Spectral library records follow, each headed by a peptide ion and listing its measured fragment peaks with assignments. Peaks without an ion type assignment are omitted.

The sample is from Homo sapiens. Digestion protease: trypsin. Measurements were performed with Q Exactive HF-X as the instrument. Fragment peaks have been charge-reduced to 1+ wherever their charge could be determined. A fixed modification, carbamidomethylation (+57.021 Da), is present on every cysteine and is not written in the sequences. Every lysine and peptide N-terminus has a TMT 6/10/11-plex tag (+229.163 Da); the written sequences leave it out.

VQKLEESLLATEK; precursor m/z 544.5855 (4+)
102.06  9 imm(E), 230.17  32 tag ion, 244.16  3 y2-H2O 2+, 329.24  4 b1, 376.28  48 y1, 487.31  4 y2-H2O, 505.32  23 y2, 606.37  25 y3,
659.40  16 y4-H2O, 677.41  16 y4, 772.48  4 y5-H2O, 814.56  17 b3, 899.65  4 a4, 927.64  17 b4, 1028.69  3 a5, 1056.68  32 b5,
1157.73  12 a6, 1185.73  52 b6, 1244.77  24 a7, 1254.75  38 b7-H2O, 1272.76  100 b7, 1357.85  28 a8, 1367.83  10 b8-H2O, 1385.84  33 b8,
1498.93  6 b9
Est. probability: 99%

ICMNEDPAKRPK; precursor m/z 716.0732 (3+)
230.17  36 tag ion, 315.26  8 a1, 343.26  9 b1, 376.28  6 y1, 473.33  9 y2, 503.29  5 b2, 634.33  2 b3, 748.37  3 b4,
877.41  3 b5, 992.44  32 b6, 1137.75  20 y6-NH3, 1154.78  100 y6, 2146.22  43 precursor
Est. probability: 99%

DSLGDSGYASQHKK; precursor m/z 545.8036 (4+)
101.07  7 imm(Q), 110.07  63 imm(H), 136.08  29 imm(Y), 230.17  100 tag ion, 376.28  20 y1, 432.23  10 b2, 602.34  5 b4, 717.36  6 b5,
733.54  7 y2, 861.42  5 b7, 870.59  8 y3, 1085.69  7 y5, 1156.72  7 y6
Est. probability: 99%

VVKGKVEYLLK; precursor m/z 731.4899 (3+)
102.06  4 imm(E), 136.08  7 imm(Y), 230.17  57 tag ion, 301.24  5 a1, 329.24  9 b1, 376.28  16 y1, 489.36  7 y2, 602.45  3 y3,
765.51  4 y4, 1199.85  5 b5, 1407.90  4 y8, 1427.96  8 b7, 1563.03  3 a8, 1591.02  7 b8, 1704.11  6 b9, 1765.16  4 y9,
1817.19  4 b10, 1864.23  6 y10, 2192.46  100 precursor
Est. probability: 99%